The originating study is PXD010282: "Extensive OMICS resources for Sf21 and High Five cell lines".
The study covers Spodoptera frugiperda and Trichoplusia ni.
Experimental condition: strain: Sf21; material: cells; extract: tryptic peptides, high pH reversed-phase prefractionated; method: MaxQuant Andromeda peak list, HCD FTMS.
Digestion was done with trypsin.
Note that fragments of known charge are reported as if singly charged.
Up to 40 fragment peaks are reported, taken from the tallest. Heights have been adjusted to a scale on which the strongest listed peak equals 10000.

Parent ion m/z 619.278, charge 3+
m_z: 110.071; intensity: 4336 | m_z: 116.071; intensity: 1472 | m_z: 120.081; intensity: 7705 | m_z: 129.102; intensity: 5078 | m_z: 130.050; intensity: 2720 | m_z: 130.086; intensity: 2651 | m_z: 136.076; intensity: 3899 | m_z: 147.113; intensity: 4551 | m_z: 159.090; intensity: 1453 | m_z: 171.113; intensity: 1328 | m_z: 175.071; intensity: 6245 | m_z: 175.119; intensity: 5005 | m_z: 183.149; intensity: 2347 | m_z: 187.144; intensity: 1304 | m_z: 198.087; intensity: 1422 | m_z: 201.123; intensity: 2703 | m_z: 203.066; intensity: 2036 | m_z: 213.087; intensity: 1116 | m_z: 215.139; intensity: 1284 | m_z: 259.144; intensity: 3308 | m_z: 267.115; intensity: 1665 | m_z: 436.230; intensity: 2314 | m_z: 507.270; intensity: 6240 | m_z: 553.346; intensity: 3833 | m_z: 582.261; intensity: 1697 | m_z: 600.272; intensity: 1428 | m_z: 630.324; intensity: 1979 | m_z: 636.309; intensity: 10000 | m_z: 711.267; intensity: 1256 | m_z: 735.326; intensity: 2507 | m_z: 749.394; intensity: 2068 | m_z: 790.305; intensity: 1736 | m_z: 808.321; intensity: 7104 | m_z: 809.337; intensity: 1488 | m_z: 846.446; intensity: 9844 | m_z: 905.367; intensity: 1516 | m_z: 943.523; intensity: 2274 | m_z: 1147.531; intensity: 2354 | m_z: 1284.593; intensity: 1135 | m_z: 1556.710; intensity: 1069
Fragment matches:
175.119  y1 +R
436.230  y3 +FN
507.270  y4 +A
636.309  y5 +E
749.394  y6 +L
846.446  y7 +P
1147.531  y10 +GED
1284.593  y11 +H
1556.710  y14 +TNG
203.066  b2 +DS
175.071  a2
213.087  DP internal
110.071  imm(H)
120.081  imm(F)
Shortlist:
  DSPTNGHGEDPLEAFNR	very strong
Modified residues: none
Elemental formula: C77H114N24O30
Monoisotopic mass: 1854.8133 Da
Matched intensity: 49%
Cleavages seen: 10 of 16
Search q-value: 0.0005
Precursor neutral mass: 1854.812 Da
Order not shown by the fragments: D1-S2, T4-G6, G8-D10, F15-N16